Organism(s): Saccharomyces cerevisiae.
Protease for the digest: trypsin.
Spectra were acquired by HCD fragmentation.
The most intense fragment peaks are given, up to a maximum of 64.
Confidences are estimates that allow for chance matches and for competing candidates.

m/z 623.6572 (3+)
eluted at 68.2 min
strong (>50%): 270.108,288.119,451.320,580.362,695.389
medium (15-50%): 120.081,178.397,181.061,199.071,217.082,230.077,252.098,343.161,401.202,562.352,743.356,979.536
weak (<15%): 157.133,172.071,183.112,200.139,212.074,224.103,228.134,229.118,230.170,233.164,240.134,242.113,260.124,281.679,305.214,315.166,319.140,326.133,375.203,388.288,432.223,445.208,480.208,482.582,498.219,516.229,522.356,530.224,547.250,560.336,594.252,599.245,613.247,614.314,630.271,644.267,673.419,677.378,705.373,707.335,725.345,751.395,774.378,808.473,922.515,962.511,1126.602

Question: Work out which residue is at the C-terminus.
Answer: Lysine, written K.

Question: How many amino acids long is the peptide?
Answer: Length: 14 residues.

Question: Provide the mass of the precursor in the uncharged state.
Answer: Computed: 1867.950 Da. Method: (m/z − 1.00728) × 3.

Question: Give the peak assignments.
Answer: 451.320 y1; 580.362 y2; 695.389 y3; 808.473 y4; 922.515 y5; 979.536 y6; 1126.602 y7; 217.082 b2; 288.119 b3; 401.202 b4; 516.229 b5; 630.271 b6; 743.356 b7; 562.352 y2-H2O; 281.679 y2-H2O 2+; 677.378 y3-H2O; 962.511 y6-NH3; 199.071 b2-H2O; 270.108 b3-H2O; 498.219 b5-H2O; 613.247 b6-NH3; 725.345 b7-H2O; 260.124 a3; 172.071 internal GN; 200.139 internal NL-CO; 228.134 internal NL; 229.118 internal ID; 230.077 internal DN; 319.140 internal FGN; 343.161 internal IDN; 375.203 internal NLF; 432.223 internal NLFG; 120.081 F immonium; 305.214 cleaved tag

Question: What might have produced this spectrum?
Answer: [+42.0106]-SSAIDNLFGNIDEK[+304.2071] 99%

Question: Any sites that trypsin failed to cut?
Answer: None.

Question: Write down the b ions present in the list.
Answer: b2, b3, b4, b5, b6 and b7.

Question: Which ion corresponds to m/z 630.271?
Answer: For m/z 630.271, the assignment is b6: the first 6 residues (SSAIDN), charge 1+.